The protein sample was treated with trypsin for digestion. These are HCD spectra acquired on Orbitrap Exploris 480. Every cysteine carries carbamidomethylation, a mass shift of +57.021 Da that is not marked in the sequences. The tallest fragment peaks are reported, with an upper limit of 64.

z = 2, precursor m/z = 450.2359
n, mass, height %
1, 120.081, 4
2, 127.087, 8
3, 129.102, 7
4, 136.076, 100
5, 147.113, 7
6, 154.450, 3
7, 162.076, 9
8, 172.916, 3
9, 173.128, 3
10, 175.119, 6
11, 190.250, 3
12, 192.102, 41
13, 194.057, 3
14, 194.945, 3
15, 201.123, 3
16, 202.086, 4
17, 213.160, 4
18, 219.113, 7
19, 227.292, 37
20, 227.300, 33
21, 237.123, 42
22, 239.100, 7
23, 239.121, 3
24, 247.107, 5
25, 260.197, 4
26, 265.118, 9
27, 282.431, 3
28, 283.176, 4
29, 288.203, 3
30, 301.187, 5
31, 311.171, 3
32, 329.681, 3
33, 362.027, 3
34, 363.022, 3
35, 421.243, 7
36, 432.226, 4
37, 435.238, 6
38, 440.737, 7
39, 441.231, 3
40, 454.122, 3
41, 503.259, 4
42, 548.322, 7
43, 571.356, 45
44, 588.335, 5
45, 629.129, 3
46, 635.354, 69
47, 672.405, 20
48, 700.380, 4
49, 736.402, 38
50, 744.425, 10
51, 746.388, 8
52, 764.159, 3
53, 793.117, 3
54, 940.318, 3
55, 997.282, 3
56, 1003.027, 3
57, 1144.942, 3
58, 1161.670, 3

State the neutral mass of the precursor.
Multiplying (m/z − 1.00728) by 2 gives a neutral mass of 898.457 Da.

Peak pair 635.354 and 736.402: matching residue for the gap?
A difference of 101.048 is observed; it matches threonine (T), residue mass 101.048.

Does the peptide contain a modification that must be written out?
Yes, the peptide has oxidation on M5.

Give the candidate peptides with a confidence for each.
YTSLM(ox)LR
Confidence in the match: 0.99

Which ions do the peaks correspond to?
175.12 y1; 288.20 y2; 435.24 y3; 548.32 y4; 635.35 y5; 736.40 y6; 265.12 b2; 571.36 y5-CH4SO; 672.41 y6-CH4SO; 247.11 b2-H2O; 237.12 a2; 441.23 precursor-H2O++; 173.13 internal-SL-CO; 201.12 internal-SL; 136.08 Y immonium

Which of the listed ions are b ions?
b2.

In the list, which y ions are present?
y1, y2, y3, y4, y5 and y6.

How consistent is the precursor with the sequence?
Calculation gives m/z 450.2364, hence an error of -1.1 ppm.

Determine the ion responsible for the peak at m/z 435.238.
Ion: y3. m/z: 435.238. Corresponds to the last 3 residues (MLR), charge 1+.